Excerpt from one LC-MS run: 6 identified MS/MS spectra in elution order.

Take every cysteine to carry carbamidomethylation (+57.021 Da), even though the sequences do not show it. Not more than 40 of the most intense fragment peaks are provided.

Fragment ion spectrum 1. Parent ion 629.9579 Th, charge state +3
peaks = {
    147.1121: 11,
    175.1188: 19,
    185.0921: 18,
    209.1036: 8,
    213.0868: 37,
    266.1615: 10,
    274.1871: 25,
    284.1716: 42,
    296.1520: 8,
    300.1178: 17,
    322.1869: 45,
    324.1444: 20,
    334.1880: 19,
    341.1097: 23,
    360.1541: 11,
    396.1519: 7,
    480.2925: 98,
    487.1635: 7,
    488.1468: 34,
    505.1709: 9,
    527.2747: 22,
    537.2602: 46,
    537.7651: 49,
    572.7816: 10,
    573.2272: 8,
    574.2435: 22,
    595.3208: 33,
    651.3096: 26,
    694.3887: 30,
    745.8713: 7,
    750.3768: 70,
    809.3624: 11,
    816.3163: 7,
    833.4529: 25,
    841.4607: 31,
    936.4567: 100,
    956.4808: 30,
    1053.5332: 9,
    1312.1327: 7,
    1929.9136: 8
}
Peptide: QDNM[Oxidation]IESPDFVDPVHK via the M+1 peak
Posterior probability: 0.99
What each peak is: {"147.1121": "y1", "266.1615": "y2-H2O", "284.1716": "y2", "300.1178": "internal SPD", "334.1880": "internal PVH", "341.1097": "b3-NH3", "360.1541": "internal PDF", "480.2925": "y4", "487.1635": "b4-H2O", "488.1468": "b4-NH3", "505.1709": "b4", "527.2747": "y9^2+", "595.3208": "y5", "694.3887": "y6", "816.3163": "b7-H2O", "841.4607": "y7", "956.4808": "y8", "1053.5332": "y9"}

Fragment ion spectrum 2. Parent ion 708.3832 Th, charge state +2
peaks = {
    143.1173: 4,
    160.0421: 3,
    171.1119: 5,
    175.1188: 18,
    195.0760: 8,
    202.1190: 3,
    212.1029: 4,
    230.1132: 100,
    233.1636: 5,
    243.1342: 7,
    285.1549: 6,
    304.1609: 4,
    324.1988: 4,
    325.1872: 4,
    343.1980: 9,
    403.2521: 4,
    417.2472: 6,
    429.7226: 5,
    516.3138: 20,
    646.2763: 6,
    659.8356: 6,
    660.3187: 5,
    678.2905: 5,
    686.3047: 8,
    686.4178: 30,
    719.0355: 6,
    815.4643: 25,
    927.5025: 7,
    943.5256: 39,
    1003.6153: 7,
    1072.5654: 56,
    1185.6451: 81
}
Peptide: TQLEQEGIVLER via the M+1 peak
Posterior probability: 0.99
What each peak is: {"143.1173": "internal GI-CO", "171.1119": "internal GI", "175.1188": "y1", "202.1190": "a2", "212.1029": "b2-H2O", "230.1132": "b2", "243.1342": "internal LE", "304.1609": "y2", "325.1872": "b3-H2O", "343.1980": "b3", "417.2472": "y3", "516.3138": "y4", "686.4178": "y6", "815.4643": "y7", "943.5256": "y8", "1072.5654": "y9", "1185.6451": "y10"}

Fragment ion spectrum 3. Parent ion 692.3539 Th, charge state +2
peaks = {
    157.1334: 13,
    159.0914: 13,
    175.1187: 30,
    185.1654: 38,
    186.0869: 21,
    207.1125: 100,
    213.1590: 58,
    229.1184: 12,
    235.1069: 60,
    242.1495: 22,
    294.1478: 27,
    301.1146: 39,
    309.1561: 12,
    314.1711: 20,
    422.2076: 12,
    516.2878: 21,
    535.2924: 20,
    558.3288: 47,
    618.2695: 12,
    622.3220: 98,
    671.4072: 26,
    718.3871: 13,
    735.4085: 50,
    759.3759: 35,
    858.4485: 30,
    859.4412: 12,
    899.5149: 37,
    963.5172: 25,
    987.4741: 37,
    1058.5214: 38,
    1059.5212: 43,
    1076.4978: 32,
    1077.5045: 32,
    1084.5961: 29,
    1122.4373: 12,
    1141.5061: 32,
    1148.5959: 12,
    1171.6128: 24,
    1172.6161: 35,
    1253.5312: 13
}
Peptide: YAGQDLISLQM[Oxidation]K via the M+1 peak
Posterior probability: 0.99
What each peak is: {"207.1125": "a2", "235.1069": "b2", "294.1478": "y2", "301.1146": "internal GQD", "422.2076": "y3", "535.2924": "y4", "622.3220": "y5", "671.4072": "y6-CH4SO", "718.3871": "y6-NH3", "735.4085": "y6", "899.5149": "y8-CH4SO", "963.5172": "y8", "1084.5961": "y10-CH4SO", "1148.5959": "y10"}

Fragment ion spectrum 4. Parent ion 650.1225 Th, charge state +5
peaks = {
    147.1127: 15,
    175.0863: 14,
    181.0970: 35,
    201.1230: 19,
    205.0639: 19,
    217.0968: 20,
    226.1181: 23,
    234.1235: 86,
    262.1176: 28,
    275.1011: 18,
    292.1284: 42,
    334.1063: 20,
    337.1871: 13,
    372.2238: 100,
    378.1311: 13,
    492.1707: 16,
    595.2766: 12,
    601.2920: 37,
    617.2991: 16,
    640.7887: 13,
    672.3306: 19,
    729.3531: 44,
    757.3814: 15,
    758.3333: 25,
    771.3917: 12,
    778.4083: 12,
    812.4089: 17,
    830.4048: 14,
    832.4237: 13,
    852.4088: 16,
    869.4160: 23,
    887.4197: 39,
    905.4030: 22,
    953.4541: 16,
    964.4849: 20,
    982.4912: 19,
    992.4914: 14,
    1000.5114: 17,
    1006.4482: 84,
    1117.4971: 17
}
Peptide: NFDDIQSIVIHTSHHTHYVIGTGANDPQK via the M+2 peak
Posterior probability: 0.90
What each peak is: {"147.1127": "y1", "201.1230": "internal SI", "226.1181": "internal PQ", "234.1235": "a2", "262.1176": "b2", "372.2238": "y3", "378.1311": "internal FDD", "492.1707": "b4", "601.2920": "y5", "672.3306": "y6", "729.3531": "y7", "771.3917": "y21^3+", "830.4048": "y8", "869.4160": "y9-H2O", "887.4197": "y9", "982.4912": "y10-H2O", "1000.5114": "y10"}

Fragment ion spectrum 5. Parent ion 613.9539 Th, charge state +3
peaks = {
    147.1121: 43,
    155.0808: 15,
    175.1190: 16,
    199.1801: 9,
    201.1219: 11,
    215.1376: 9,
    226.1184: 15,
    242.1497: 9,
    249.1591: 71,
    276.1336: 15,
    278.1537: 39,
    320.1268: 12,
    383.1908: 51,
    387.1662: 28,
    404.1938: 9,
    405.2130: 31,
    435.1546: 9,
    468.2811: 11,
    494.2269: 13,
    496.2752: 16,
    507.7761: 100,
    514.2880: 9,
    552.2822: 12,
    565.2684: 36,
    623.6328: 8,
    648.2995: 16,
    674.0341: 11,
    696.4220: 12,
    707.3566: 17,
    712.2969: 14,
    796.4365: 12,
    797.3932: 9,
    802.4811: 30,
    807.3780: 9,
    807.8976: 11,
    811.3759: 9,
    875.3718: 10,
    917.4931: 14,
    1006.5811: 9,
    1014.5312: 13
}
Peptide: YIQFQIGNYM[Oxidation]ATDMK via the M+1 peak
Posterior probability: 0.99
What each peak is: {"147.1121": "y1", "249.1591": "a2", "278.1537": "y2", "320.1268": "internal M[Oxidation]AT", "404.1938": "internal QFQ", "405.2130": "b3", "435.1546": "internal M[Oxidation]ATD", "494.2269": "y4", "552.2822": "b4", "565.2684": "y5", "648.2995": "y6-CH4SO", "712.2969": "y6", "875.3718": "y7"}

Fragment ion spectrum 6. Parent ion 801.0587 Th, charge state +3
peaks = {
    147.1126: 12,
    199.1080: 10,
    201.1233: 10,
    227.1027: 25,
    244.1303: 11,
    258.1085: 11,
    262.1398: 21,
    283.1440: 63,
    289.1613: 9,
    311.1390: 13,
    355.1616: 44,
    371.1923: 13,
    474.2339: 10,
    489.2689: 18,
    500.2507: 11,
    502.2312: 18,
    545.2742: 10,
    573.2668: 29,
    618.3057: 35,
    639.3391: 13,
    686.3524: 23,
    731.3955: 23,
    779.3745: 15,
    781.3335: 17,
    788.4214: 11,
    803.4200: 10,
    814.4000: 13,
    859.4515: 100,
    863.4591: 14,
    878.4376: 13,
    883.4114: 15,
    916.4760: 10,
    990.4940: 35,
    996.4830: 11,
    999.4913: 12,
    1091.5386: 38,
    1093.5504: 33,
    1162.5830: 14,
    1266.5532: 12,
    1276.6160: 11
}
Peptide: FYPEQFALQNATMGAIEQVDK via the M+1 peak
Posterior probability: 0.99
What each peak is: {"147.1126": "y1", "199.1080": "internal PE-CO", "227.1027": "internal PE", "244.1303": "y2-H2O", "258.1085": "internal EQ", "262.1398": "y2", "283.1440": "a2", "311.1390": "b2", "355.1616": "internal PEQ", "371.1923": "internal IEQ", "489.2689": "y4", "502.2312": "internal PEQF", "573.2668": "internal PEQFA", "618.3057": "y5", "686.3524": "internal PEQFAL", "731.3955": "y6", "859.4515": "y8", "990.4940": "y9", "996.4830": "b8", "1091.5386": "y10", "1162.5830": "y11", "1276.6160": "y12"}

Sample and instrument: Experimental condition: organism: Bdellovibrio bacteriovorus; material: cells; extract: whole cell extract; method: Q Exactive, HCD, 120 min gradient. Enzyme used for proteolysis: trypsin. Fragmented using HCD.